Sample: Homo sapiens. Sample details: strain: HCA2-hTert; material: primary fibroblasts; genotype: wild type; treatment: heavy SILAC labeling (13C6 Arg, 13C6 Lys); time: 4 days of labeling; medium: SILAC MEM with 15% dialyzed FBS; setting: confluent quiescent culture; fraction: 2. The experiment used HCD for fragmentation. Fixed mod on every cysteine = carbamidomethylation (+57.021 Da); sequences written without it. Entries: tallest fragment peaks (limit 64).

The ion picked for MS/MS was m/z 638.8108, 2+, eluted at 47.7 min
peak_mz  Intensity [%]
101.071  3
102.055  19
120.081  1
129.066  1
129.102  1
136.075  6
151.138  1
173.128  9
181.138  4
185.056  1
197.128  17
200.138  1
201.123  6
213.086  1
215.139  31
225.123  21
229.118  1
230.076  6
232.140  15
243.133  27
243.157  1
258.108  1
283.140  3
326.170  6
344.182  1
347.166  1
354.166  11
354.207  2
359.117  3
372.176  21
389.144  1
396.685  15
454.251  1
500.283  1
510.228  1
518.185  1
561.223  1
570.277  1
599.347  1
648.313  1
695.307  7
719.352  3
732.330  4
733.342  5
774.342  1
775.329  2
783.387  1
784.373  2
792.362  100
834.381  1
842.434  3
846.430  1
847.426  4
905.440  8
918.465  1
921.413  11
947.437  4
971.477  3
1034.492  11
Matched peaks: {"y2": 232.140, "y3": 347.166, "y4": 510.228, "y6": 695.307, "y7": 792.362, "y7^2": 396.685, "y8": 905.440, "y9": 1034.492, "b2": 243.133, "b3": 372.176, "y7-NH3": 775.329, "b2-H2O": 225.123, "b3-H2O": 354.166, "a1": 102.055, "a2": 215.139, "a3": 344.182, "int. PGQ": 283.140, "Q immonium": 101.071, "Y immonium": 136.075}
Best candidate: ELEIPGQYDGR (very strong)
Modifications: none
Molecular formula: C55H85N15O20
Monoisotopic mass: 1275.6095 Da
Bond coverage: 7 of 10
Taxon: Homo sapiens
Precursor neutral mass: 1275.607 Da
Order not fixed by the main ion series: E1-L2, G6-Q7, G10-R11